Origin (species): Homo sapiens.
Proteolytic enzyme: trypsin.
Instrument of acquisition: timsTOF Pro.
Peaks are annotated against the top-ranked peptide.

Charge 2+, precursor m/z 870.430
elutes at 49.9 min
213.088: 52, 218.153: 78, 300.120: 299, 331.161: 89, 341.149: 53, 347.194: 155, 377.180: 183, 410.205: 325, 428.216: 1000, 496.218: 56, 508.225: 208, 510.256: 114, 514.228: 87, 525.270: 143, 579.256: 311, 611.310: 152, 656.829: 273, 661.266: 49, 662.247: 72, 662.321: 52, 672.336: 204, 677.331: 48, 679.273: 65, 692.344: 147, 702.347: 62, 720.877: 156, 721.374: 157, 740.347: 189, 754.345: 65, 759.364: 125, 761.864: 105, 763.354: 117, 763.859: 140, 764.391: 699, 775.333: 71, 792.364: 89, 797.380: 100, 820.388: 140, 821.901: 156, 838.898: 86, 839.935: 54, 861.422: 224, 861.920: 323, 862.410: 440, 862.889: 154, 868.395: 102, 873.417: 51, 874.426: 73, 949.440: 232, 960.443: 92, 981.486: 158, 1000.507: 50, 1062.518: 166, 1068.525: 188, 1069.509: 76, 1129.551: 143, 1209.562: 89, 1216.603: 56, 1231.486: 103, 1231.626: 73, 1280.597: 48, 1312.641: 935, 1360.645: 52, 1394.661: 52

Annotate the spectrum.
218.153 [y2], 347.194 [y3], 510.256 [y4], 611.310 [y5], 740.347 [y6], 868.395 [y7], 981.486 [y8], 1068.525 [y9], 1312.641 [y11], 656.829 [y11++], 720.877 [y12++], 764.391 [y13++], 821.901 [y14++], 213.088 [b2], 300.120 [b3], 428.216 [b4], 525.270 [b5], 672.336 [b6], 759.364 [b7], 1000.507 [b9], 1129.551 [b10], 761.864 [b13++], 797.380 [b14++], 410.205 [b4-H2O], 861.422 [parent-H2O++], 861.920 [parent-NH3++], 331.161 [internal DSK], 702.347 [internal PFSLQE], 721.374 [y12++ 13C]

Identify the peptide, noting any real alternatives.
  PDSKPFSLQETYEAK	0.99

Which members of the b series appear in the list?
b2, b3, b4, b5, b6, b7, b9, b10, b13 and b14.

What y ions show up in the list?
y2, y3, y4, y5, y6, y7, y8, y9, y11, y12, y13 and y14.

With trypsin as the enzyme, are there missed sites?
No missed cleavages.

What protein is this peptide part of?
Septin-6 (SEPTIN6, Q14141), residues 313 to 327 (shared; other genes: 1).